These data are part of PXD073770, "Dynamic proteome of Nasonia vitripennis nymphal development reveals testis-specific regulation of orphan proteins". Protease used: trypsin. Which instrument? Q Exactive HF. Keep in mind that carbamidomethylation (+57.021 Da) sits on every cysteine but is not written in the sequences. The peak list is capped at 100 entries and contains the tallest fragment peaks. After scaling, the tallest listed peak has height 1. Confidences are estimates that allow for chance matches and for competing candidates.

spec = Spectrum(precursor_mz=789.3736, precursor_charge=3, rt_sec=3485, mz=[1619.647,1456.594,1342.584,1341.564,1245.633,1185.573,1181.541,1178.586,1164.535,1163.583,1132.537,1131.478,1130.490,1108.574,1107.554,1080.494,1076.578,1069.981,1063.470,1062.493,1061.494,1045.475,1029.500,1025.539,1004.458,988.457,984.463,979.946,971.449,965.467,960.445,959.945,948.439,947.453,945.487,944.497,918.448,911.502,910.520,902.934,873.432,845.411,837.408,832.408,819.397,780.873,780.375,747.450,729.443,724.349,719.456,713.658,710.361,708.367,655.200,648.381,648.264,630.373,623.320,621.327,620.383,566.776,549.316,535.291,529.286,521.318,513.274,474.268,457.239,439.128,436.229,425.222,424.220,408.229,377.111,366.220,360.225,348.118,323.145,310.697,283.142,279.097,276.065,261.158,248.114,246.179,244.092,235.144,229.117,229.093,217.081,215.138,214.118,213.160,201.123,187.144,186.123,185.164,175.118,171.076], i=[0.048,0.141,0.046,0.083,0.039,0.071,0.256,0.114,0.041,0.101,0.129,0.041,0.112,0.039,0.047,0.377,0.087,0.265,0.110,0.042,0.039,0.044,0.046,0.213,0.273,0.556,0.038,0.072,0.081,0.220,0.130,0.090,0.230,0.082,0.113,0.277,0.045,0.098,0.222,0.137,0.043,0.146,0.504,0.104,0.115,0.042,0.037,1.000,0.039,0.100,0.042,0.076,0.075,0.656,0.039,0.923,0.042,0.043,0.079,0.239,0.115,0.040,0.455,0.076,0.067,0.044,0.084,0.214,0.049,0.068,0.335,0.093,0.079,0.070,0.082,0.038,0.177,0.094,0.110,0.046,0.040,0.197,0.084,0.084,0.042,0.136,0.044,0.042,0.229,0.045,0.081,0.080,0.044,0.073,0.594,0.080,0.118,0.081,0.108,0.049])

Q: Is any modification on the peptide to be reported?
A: No, none to report.

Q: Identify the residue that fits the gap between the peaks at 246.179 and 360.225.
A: The residue mass of asparagine (N) is 114.043, which matches the gap of 114.046.

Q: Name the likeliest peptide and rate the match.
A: GAHGIIVVYDCTDQESFNNVK (near certain, 99%)

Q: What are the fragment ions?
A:
- y2 +VK, 246.179
- y3 +N, 360.225
- y4 +N, 474.268
- y5 +F, 621.327
- y6 +S, 708.367
- y7 +E, 837.408
- y8 +Q, 965.467
- y9 +D, 1080.494
- y10 +T, 1181.541
- y11 +C, 1341.564
- y12 +D, 1456.594
- y13 +Y, 1619.647
- b4, 323.145
- b5 +I, 436.229
- b6 +I, 549.316
- b7 +V, 648.381
- b8 +V, 747.450
- b9 +Y, 910.520
- b10 +D, 1025.539
- b10++, 513.274
- b11 +C, 1185.573
- y4-NH3, 457.239
- y7-H2O, 819.397
- y8-H2O, 947.453
- y8-NH3, 948.439
- y9-H2O, 1062.493
- y9-NH3, 1063.470
- b3-H2O, 248.114
- b7-H2O, 630.373
- b8-H2O, 729.443
- a6, 521.318
- a7, 620.383
- a8, 719.456
- IV-CO internal, 185.164
- NV-CO internal, 186.123
- IV internal, 213.160
- NV internal, 214.118
- TD internal, 217.081
- NN internal, 229.093
- DQ internal, 244.092
- DC internal, 276.065
- YD internal, 279.097
- DCT internal, 377.111
- YDC internal, 439.128

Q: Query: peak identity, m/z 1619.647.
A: The ion at m/z 1619.647 is y13, corresponding to the last 13 residues (YDCTDQESFNNVK), charge 1+.